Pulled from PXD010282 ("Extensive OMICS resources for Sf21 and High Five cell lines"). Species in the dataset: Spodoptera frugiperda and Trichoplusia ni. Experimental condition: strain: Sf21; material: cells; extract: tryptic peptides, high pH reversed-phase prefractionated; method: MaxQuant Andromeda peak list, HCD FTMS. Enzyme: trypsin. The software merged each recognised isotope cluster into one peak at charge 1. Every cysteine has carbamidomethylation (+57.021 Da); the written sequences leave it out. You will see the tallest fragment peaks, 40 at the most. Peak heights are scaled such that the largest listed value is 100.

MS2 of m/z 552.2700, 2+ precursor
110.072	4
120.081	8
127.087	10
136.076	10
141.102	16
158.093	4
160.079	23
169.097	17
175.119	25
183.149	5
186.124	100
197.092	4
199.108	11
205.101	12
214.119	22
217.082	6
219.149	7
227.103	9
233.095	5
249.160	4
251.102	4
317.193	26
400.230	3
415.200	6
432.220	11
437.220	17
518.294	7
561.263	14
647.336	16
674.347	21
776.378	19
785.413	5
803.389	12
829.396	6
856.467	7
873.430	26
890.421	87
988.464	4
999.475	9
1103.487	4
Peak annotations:
ion	m/z
y1	175.119
y3	317.193
y4	432.220
y5	561.263
y6	674.347
y7	803.389
y8	890.421
b2	214.119
y1-NH3	158.093
b2-NH3	197.092
a2	186.124
internal SE	217.082
Ranking:
1. NVSEIEDAAR (confident, 99%)
Chemical formula: C44H74N14O19 | Matched intensity: 55% | Backbone bonds with an ion: 7 of 9 | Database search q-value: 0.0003 | Observed mass: 1102.525 Da | Order taken from the database: N1-V2